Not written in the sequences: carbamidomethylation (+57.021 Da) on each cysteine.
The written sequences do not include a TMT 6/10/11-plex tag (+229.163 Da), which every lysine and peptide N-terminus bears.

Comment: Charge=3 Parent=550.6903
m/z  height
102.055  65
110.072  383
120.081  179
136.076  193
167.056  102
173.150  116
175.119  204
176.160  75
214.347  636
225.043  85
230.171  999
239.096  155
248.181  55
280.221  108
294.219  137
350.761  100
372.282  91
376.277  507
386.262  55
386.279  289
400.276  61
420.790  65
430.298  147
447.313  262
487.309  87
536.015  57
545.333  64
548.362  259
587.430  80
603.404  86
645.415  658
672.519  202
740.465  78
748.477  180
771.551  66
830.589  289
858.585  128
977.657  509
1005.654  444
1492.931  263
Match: KIASFPTAK
Assignment confidence: 99%
Mods: only the fixed ones; Molecular formula: C69[13C]12H135N14[15N]3O18; Monoisotopic mass: 1649.0485 Da; Error: +0.4 ppm; Cleavages seen: 8 of 8; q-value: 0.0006; From protein: G-rich sequence factor 1 (GRSF1, Q12849); Species: Homo sapiens; Observed mass: 1649.049 Da
Explained peaks:
ion	m/z
F immonium	120.081
tag ion	230.171
b1++	294.219
b2++	350.761
y1	376.277
b3++	386.279
b4-H2O++	420.790
y2	447.313
y3	548.362
b1	587.430
y4	645.415
a2	672.519
b3	771.551
a4	830.589
b4	858.585
a5	977.657
b5	1005.654

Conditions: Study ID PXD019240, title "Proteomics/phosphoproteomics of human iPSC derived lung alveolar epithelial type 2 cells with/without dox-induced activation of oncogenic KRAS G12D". Sample source (organism): Homo sapiens. The sample: strain: iPSC line with NKX2-1 GFP and SFTPC tdTomato reporters; material: iPSC-derived alveolar epithelial type 2 cells; genotype: doxycycline-inducible KRAS G12D in AAVS1; extract: whole proteome; tmt mix: doxycycline vs vehicle. Proteins were subjected to digestion with trypsin. These spectra were measured on Q Exactive HF-X. The peak lists were processed by MaxQuant, which moves fragments of known charge to their 1+ m/z.